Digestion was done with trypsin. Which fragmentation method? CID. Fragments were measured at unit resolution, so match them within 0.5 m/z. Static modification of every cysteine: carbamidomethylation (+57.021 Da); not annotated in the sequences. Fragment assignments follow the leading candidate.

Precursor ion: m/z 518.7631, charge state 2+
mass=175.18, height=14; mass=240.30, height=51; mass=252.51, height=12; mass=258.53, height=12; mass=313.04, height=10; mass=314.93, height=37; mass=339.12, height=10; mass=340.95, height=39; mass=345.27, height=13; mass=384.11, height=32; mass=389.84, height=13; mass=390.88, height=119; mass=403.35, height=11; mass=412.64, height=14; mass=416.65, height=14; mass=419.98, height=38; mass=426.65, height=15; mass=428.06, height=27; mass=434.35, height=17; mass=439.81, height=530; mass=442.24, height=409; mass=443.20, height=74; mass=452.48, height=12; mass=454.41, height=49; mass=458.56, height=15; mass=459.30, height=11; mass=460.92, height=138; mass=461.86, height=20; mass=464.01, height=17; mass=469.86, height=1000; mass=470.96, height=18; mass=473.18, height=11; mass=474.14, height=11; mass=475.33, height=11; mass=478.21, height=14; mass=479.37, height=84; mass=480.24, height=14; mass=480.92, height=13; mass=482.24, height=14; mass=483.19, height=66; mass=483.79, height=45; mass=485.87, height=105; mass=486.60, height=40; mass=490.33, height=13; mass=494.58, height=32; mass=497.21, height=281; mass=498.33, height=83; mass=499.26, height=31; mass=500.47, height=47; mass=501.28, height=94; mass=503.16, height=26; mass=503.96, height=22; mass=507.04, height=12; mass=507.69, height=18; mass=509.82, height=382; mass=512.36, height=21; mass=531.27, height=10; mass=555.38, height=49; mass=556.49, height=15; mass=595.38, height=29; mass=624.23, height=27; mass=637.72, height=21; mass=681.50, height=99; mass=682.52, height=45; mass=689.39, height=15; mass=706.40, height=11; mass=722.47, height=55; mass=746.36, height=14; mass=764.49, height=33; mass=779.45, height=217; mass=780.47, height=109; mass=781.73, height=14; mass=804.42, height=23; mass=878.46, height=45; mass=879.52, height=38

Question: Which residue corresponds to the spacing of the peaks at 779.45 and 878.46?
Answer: The residue mass of valine (V) is 99.07, which matches the gap of 99.01.

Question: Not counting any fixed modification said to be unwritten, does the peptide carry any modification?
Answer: Yes. On the peptide: phosphorylation on S5.

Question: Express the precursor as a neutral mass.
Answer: First m/z − 1.00728, then × 2: 1035.512 Da.

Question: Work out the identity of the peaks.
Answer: 240.30 b3-H2O; 384.11 b5-H3PO4; 439.81 y8++; 442.24 y4; 443.20 y4 13C; 469.86 p-H3PO4++; 497.21 b6-H3PO4; 498.33 b6-H3PO4 13C; 509.82 p-H2O++; 555.38 y5; 556.49 y5 13C; 595.38 b6; 624.23 y6-H3PO4; 681.50 y7-H3PO4; 682.52 y7-H3PO4 13C; 722.47 y6; 764.49 b9-H3PO4; 779.45 y7; 878.46 y8

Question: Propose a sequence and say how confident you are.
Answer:
  ASVGS(+79.97)LPGLR (almost certain, 99%)

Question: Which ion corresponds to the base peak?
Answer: For m/z 469.86, the assignment is p-H3PO4++: the whole peptide after loss of phosphoric acid.

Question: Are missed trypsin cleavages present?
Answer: No missed sites.

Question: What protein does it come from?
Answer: G-protein-signaling modulator 1 (Gpsm1, Q6IR34), residues 566 to 575.

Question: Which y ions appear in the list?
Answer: y4, y5, y6, y7 and y8.